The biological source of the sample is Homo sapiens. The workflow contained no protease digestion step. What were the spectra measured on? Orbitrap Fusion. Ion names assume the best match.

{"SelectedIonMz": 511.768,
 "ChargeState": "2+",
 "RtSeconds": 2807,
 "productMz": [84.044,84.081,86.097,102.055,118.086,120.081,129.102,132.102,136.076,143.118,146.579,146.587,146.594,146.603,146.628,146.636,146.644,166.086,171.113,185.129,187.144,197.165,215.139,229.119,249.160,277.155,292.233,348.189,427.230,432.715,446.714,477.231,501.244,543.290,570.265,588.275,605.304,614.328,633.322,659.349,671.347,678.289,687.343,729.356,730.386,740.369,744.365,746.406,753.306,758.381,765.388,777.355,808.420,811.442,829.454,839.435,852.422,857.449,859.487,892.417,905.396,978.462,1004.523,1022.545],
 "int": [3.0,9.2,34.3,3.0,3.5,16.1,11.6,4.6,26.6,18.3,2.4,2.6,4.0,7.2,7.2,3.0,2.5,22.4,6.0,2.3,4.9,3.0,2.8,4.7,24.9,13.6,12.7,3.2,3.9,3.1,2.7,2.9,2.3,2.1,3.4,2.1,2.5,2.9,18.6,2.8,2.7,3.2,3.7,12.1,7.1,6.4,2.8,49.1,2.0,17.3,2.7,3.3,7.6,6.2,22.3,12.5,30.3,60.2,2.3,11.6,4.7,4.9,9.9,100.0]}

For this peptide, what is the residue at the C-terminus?
It is phenylalanine (F).

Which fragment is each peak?
84.04 Imm-E-H2O, 86.10 Imm-L/I, 102.06 Imm-E, 120.08 Imm-F, 143.12 a2, 166.09 y1, 171.11 b2, 501.24 int SERQ, 543.29 b5, 671.35 b6, 730.39 a7, 740.37 b7-H2O, 758.38 b7, 765.39 y6, 829.45 a8, 839.44 b8-H2O, 852.42 y7, 857.45 b8

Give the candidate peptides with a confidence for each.
GLSERQSVF
Confidence: 0.99